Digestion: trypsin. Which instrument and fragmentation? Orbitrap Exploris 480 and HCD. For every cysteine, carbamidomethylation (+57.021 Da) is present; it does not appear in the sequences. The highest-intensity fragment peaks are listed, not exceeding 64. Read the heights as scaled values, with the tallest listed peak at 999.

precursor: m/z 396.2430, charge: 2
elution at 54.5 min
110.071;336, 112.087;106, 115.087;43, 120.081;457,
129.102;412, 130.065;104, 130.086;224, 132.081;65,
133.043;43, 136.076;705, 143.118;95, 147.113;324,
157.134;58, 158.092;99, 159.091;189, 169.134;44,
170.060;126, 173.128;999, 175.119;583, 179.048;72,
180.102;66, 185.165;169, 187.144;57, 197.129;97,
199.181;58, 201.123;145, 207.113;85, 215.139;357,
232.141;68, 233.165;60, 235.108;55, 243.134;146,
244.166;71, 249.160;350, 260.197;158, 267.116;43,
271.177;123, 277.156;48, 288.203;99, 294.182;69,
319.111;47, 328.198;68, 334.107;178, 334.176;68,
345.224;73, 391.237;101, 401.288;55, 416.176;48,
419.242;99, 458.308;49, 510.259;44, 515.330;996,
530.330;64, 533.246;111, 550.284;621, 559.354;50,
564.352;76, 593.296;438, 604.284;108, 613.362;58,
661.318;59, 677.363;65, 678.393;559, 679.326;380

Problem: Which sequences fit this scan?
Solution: {"IYGLIGR": "probable, 90%", "IYGLLGR": "outside chance, 5%"}
Leucine and isoleucine cannot be told apart here.

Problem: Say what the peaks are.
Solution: {"R-NH3 immonium": 112.087, "Y immonium": 136.076, "y1-NH3": 158.092, "y1": 175.119, "y2": 232.141, "a2": 249.160, "b2": 277.156, "y3-NH3": 328.198, "b3": 334.176, "y3": 345.224, "y4": 458.308, "y5": 515.330, "y6": 678.393}

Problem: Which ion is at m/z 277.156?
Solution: At m/z 277.156: b2, corresponding to the first 2 residues (IY), charge 1+.

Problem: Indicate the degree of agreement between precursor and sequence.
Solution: Compared with the calculated m/z (396.2423), the error amounts to +1.7 ppm.

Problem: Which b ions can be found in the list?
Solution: b2 and b3.

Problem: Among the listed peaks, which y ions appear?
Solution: y1, y2, y3, y4, y5 and y6.